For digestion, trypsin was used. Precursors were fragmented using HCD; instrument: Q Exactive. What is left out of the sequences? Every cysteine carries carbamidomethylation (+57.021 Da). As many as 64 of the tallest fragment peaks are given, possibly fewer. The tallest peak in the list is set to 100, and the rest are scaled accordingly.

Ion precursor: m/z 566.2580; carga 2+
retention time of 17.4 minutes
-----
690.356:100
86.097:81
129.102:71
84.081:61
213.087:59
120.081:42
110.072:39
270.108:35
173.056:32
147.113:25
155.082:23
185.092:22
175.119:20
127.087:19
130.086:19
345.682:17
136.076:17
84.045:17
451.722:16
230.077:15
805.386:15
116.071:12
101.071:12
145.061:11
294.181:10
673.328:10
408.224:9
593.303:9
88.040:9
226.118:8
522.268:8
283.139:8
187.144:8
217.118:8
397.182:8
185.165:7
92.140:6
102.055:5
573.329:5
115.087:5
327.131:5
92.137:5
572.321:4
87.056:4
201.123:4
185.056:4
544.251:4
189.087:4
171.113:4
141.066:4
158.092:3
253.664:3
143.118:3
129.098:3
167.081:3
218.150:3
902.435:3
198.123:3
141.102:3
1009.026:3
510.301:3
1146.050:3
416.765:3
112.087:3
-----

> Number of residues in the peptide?
Length: 11 residues.

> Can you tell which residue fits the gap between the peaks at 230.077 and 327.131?
The interval measures 97.054 and matches proline (P), residue mass 97.053.

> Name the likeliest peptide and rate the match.
1. DGGPDPANNFK (prob. 0.99)

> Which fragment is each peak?
- 84.08: imm. K-NH3
- 87.06: imm. N
- 88.04: a(1)
- 120.08: imm. F
- 129.10: y(1)-H2O
- 130.09: y(1)-NH3
- 145.06: a(2)
- 147.11: y(1)
- 173.06: b(2)
- 230.08: b(3)
- 270.11: internal-GPD
- 283.14: internal-PAN
- 294.18: y(2)
- 327.13: b(4)
- 345.68: y(6)²⁺
- 397.18: internal-PANN
- 408.22: y(3)
- 451.72: y(8)²⁺
- 522.27: y(4)
- 544.25: internal-PANNF
- 593.30: y(5)
- 673.33: y(6)-NH3
- 690.36: y(6)
- 805.39: y(7)
- 902.44: y(8)